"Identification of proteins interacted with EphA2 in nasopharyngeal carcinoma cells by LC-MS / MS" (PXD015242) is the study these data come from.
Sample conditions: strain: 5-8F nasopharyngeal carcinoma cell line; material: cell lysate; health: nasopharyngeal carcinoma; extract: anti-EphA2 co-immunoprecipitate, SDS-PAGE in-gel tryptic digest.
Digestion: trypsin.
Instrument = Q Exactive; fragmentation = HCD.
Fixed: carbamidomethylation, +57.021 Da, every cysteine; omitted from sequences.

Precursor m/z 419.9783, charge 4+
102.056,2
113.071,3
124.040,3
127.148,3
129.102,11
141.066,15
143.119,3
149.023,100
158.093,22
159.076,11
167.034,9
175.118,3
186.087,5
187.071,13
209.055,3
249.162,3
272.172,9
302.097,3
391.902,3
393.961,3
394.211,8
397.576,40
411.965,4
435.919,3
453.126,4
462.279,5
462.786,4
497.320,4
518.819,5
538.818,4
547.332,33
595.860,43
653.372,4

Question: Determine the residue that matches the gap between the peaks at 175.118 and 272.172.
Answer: The residue mass of proline (P) is 97.053, which matches the gap of 97.054.

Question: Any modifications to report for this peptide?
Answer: Modifications to report: none.

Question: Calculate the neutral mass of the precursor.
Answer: 1675.884 Da; that is (m/z − 1.00728) times 4.

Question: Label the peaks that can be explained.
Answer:
Imm-E 102.06
a2 158.09
internal GE-CO 159.08
y1 175.12
b2 186.09
internal GE 187.07
y4^2 249.16
y2 272.17
internal GED 302.10
y11^3 397.58
y12^3 435.92
y8^2 462.28
y4 497.32
y9^2 518.82
y10-NH3^2 538.82
y10^2 547.33
y11^2 595.86
y12^2 653.37

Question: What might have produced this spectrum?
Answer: NAGEDPGLARQAPKPR
Confidence: confident, 99%

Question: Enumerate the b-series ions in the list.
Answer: b2.

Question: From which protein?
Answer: Dermcidin (DCD, P81605), residues 44 to 59.